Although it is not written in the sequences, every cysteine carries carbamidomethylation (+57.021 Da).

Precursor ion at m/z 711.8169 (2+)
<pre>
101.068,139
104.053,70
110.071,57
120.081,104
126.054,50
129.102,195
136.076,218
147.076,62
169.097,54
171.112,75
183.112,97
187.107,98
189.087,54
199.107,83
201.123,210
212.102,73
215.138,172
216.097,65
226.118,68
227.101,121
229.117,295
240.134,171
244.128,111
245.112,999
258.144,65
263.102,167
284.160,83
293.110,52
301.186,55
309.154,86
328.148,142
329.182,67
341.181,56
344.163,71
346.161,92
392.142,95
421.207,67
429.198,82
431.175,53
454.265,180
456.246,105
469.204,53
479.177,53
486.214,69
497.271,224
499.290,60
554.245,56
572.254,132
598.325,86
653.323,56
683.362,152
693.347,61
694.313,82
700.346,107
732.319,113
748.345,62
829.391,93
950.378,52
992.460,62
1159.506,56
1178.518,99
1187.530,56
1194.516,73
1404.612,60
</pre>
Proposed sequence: IDSDYEKPETPE
Probability correct: 0.99
Modified residues: none
Formula: C61H91N13O26
Error: -0.4 ppm
Matched intensity: 41%
Cleavages seen: 8 of 11
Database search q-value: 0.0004
Measured neutral mass: 1421.619 Da
Peak assignments: 245.112 y2 | 346.161 y3 | 572.254 y5 | 700.346 y6 | 829.391 y7 | 992.460 y8 | 554.245 y9++ | 1194.516 y10 | 229.117 b2 | 431.175 b4 | 1178.518 b10 | 227.101 y2-H2O | 328.148 y3-H2O | 201.123 a2 | 421.207 int. YEK | 456.246 int. KPET | 136.076 Imm-Y

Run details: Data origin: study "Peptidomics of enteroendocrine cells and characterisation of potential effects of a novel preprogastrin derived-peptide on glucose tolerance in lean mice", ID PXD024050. Biological source: Mus musculus. Protease digestion: not performed. Spectrometer: Q Exactive.